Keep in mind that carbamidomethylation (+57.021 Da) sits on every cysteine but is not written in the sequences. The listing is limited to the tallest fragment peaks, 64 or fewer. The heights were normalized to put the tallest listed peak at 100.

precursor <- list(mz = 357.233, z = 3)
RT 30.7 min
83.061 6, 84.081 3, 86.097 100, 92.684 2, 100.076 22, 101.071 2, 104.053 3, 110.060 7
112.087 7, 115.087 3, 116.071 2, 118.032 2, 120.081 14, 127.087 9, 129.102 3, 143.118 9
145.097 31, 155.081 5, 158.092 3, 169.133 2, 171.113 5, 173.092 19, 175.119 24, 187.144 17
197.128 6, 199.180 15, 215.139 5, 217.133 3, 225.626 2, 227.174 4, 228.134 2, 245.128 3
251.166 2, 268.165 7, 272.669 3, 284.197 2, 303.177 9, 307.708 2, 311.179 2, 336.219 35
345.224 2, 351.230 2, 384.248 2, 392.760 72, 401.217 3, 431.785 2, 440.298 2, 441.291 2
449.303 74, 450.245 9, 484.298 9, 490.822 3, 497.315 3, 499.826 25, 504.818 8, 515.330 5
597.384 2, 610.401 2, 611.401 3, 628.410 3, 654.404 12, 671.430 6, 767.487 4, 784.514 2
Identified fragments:
86.097  imm L/I
112.087  imm R-NH3
143.118  int LG-CO
145.097  a2
155.081  b2-H2O
158.092  y1-NH3
171.113  int LG
173.092  b2
175.119  y1
187.144  int TL-CO
197.128  int TL-H2O
199.180  int LL-CO
215.139  int TL
227.174  int LL
228.134  int GLG
251.166  y4²⁺
268.165  b3-H2O
284.197  int LLG
307.708  y5²⁺
336.219  y6²⁺
351.230  precursor-H2O³⁺
384.248  y7-NH3²⁺
392.760  y7²⁺
440.298  int LGLR
449.303  y8²⁺
484.298  y4-NH3
490.822  y9-H2O²⁺
499.826  y9²⁺
597.384  y5-NH3
654.404  y6-NH3
671.430  y6
767.487  y7-NH3
784.514  y7
Match: ATLLGLGLRR (prob. 0.99)
Bond coverage: 7 of 9
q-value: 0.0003
Measured neutral mass: 1068.677 Da
Order not shown by the fragments: G7-R9

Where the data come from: The sample: method: data-dependent acquisition. Enzyme: trypsin. Precursors were fragmented using HCD.